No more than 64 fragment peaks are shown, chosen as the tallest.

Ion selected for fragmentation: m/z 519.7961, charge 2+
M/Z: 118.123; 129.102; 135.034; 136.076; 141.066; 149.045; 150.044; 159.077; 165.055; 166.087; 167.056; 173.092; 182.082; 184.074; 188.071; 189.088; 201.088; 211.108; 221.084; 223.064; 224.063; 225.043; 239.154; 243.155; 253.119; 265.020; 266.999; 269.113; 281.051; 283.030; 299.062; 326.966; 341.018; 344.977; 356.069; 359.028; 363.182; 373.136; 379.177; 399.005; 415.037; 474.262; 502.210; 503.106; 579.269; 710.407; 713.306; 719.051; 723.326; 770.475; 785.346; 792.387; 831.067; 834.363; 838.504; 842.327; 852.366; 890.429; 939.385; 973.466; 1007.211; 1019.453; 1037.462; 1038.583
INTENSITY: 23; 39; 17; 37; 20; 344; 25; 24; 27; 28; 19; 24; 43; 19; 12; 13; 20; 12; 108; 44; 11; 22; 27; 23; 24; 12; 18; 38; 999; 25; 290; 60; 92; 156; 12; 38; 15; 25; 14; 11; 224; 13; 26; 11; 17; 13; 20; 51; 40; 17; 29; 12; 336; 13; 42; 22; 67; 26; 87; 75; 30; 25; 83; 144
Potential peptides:
  AEKKVTLSY [90%]
Monoisotopic mass: 1037.5757 Da; Precursor mass error: +1.9 ppm; Intensity explained: 9%; From protein: WASH complex subunit 2C (WASHC2C, Q9Y4E1); Protein's organism: Homo sapiens; Order not fixed by the main ion series: A1-E2, K4-L7
Ions assigned:
136.076	immonium Y
173.092	a2
182.082	y1
201.088	b2
269.113	y2
710.407	y6
770.475	b7
838.504	y7
1038.583	prec
Likely co-fragmented peptide: GEEGSARM[+15.9949]W, charge 2, m/z 519.72; its peaks: b4 373.136, y4 579.269, y6 723.326, y7 852.366

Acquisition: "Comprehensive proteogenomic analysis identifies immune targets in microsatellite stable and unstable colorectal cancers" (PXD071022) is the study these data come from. Origin (species): Homo sapiens. The sample: material: primary tumor tissue (sigmoid colon); clinical group: colon adenocarcinoma; extract: HLA class I peptides (W6/32 immunoprecipitation). No protease was added before measurement. Analysis was carried out on Orbitrap Ascend.